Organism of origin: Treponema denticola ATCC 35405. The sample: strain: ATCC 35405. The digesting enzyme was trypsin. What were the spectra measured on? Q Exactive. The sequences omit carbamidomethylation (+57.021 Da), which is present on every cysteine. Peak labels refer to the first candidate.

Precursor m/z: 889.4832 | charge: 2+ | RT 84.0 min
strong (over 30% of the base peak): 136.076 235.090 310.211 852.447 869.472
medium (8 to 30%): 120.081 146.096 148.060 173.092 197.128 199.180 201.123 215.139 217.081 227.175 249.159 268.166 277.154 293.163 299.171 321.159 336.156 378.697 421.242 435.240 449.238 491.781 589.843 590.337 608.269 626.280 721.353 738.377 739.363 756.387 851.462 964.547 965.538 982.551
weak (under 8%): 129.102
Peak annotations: {"136.076": "imm. Y", "148.060": "y1", "173.092": "internal-TA", "197.128": "internal-TL-H2O", "199.180": "internal-LL-CO", "201.123": "internal-IS", "215.139": "internal-TL", "217.081": "y2-H2O", "227.175": "internal-LL", "235.090": "y2", "249.159": "internal-YI-CO", "277.154": "internal-YI", "299.171": "b3", "336.156": "internal-TAY", "449.238": "internal-LTAY", "626.280": "b6-NH3", "738.377": "b7-H2O", "739.363": "b7-NH3", "756.387": "b7", "851.462": "b8-H2O", "852.447": "b8-NH3", "869.472": "b8", "964.547": "b9-H2O", "965.538": "b9-NH3", "982.551": "b9"}
Proposed peptide: QGLENTLLLLTAYISE
Confidence in the match: fairly confident, 90%
Modifications: none; Error: +0.5 ppm; Intensity explained: 73%; Protein: Uncharacterized protein (TDE_2439, Q73JP3); Protein's organism: Treponema denticola